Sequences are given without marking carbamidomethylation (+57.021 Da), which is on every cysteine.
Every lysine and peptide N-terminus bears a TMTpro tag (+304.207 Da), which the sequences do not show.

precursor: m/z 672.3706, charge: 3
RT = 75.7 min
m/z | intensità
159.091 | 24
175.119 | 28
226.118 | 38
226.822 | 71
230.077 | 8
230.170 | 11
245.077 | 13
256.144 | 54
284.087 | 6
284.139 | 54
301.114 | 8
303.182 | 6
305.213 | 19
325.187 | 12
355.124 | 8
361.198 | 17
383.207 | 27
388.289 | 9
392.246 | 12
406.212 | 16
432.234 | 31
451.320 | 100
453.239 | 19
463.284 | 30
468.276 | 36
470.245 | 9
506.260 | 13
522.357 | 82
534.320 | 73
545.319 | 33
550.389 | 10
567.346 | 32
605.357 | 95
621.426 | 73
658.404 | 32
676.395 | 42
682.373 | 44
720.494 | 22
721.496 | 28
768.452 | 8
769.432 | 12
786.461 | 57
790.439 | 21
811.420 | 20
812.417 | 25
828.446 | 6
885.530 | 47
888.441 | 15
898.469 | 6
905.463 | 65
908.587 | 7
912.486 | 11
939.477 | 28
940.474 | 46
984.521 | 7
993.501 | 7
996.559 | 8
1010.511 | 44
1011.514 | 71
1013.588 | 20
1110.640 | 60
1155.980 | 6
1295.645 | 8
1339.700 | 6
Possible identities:
1. SAAAANDPQVQLLAWR [very strong, 99%]
PTMs: only the fixed ones; Formula: C83[13C]7H144N24[15N]2O26; Precursor error: -1.0 ppm; Matched intensity: 41%; Backbone bonds with an ion: 15 of 15; Protein: L-sorbosone dehydrogenase (Bd0814, Q6MPN4); Precursor neutral mass: 2014.090 Da
Explained peaks:
ion	m/z
imm(W)	159.091
y1	175.119
internal-AND	301.114
whole tag	305.213
internal-PQV	325.187
y2	361.198
b1	392.246
y3	432.234
b2	463.284
b3	534.320
y4	545.319
b4	605.357
y5	658.404
b5	676.395
y6-NH3	769.432
y6	786.461
b6	790.439
y7	885.530
b7-NH3	888.441
b7	905.463
y8-NH3	996.559
y8	1013.588
y9	1110.640
y11	1339.700
Probable second peptide in the scan: YVDEQAPWVVAK/3 at m/z 671.72, with y1 451.320, y2 522.357, b2 567.346, y3 621.426, b3 682.373, y4 720.494, b4 811.420, b5 939.477, b6 1010.511

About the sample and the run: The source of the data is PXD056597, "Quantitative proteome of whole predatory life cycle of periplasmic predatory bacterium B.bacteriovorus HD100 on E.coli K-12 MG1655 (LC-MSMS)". The sample material stems from Bdellovibrio bacteriovorus HD100. The peptides result from digestion with trypsin. Instrument used: Orbitrap Fusion Lumos.